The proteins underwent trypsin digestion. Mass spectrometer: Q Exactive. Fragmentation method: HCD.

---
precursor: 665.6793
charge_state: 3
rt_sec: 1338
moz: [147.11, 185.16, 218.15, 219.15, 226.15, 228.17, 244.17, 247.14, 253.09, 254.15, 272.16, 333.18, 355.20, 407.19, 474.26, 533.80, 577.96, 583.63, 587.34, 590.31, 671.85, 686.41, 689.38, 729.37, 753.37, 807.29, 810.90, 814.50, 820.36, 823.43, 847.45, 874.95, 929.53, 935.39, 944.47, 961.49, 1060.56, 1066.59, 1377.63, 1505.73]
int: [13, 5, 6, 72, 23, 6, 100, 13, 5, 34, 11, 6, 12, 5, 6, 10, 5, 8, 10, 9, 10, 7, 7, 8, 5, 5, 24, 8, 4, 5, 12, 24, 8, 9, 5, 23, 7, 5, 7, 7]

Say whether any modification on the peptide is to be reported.
No, there is none to report.

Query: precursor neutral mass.
1994.016 Da, found by subtracting 1.00728 from the m/z and multiplying the difference by 3.

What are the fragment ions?
y1 +K: 147.11
y2 +P: 244.17
y4 +TE: 474.26
y5 +L: 587.34
y6 +V: 686.41
y7 +K: 814.50
y8 +D: 929.53
y9 +H: 1066.59
y9++: 533.80
y11++ +FE: 671.85
y12++ +D: 729.37
y13++ +Y: 810.90
y14++ +K: 874.95
y14+++: 583.63
b2 +FV: 247.14
y2-H2O: 226.15
y3-H2O: 355.20
a2: 219.15
int VK: 228.17
int HD: 253.09
int KYD: 407.19

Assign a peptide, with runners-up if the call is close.
FVKYDFEHDKVLTEPK 0.99
Probably co-isolated: GTLVNGTVSAVDAK, 2+, precursor 666.36. Ions: y2 218.15, b3 272.16, y3 333.18, y6 590.31, y7 689.38, y9 847.45, y10 961.49, y11 1060.56